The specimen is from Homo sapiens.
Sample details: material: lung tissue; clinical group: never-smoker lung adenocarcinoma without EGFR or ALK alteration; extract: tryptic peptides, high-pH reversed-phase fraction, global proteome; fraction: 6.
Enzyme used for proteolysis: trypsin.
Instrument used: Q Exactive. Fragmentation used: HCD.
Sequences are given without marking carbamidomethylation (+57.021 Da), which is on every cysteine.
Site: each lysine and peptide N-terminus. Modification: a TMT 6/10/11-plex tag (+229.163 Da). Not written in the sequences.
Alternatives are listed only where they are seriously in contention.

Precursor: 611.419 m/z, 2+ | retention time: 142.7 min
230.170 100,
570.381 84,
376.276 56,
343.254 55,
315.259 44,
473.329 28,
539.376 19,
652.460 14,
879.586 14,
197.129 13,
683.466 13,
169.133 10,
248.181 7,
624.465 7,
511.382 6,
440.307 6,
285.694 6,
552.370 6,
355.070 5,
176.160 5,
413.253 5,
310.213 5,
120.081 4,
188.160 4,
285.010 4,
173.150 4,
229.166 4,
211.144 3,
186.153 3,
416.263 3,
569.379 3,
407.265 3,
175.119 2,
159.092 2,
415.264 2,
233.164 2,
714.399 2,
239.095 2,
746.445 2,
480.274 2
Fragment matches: y1 = 376.28 | y2 = 473.33 | y3 = 570.38 | y4 = 683.47 | y6 = 879.59 | b1 = 343.25 | b2 = 440.31 | b3 = 539.38 | b4 = 652.46 | y3-H2O = 552.37 | a1 = 315.26 | a3 = 511.38 | a4 = 624.47 | PV-CO internal = 169.13 | PV internal = 197.13 | LP internal = 211.14 | PVL internal = 310.21 | PVLP internal = 407.27 | whole tag = 230.17
Possible sequences:
  LPVLPPK [0.99]
Formula: C54[13C]8H106N10[15N]2O12; Calculated monoisotopic mass: 1220.8262 Da; Intensity explained: 87%; Bond coverage: 6 of 6; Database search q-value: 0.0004